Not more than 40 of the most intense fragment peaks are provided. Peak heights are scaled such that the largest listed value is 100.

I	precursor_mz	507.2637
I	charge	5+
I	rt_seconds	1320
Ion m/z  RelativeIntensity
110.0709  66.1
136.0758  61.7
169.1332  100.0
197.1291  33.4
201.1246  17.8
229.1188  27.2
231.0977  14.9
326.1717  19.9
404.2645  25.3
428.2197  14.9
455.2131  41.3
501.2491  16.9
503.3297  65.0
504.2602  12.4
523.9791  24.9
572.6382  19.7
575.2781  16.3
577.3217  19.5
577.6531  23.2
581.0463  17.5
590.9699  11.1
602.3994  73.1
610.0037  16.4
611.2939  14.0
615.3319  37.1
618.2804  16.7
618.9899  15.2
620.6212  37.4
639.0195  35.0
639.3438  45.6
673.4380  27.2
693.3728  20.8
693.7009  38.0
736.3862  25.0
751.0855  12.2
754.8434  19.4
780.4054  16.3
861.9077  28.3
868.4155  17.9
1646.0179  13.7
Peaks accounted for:
imm(H) 110.0709
imm(Y) 136.0758
a2 169.1332
b2 197.1291
internal-VT 201.1246
internal-VE 229.1188
b3 326.1717
y3 404.2645
b4 455.2131
y4 503.3297
y14(3+) 523.9791
y15(3+) 577.3217
y15(3+) isotope 577.6531
y5 602.3994
y16(3+) 615.3319
b5 618.2804
b16(3+) 620.6212
y17(3+) 639.0195
y6 673.4380
y18(3+) 693.3728
y18(3+) isotope 693.7009
y19(3+) 736.3862
b15(2+) 861.9077
Peptide: PVEEYANC[Carbamidomethyl]HLARAPNHAVVTRK [99%]
PTMs: carbamidomethylation on C8 | Elemental formula: C109H174N36O32S | Precursor error: +0.2 ppm | Backbone bonds with an ion: 12 of 21 | Taxon: Homo sapiens | Observed mass: 2531.282 Da | Order taken from the database: P1-V2, H9-N15, T20-K22

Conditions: Sample species: Homo sapiens. For digestion, trypsin was used. The peptide ions were fragmented by HCD.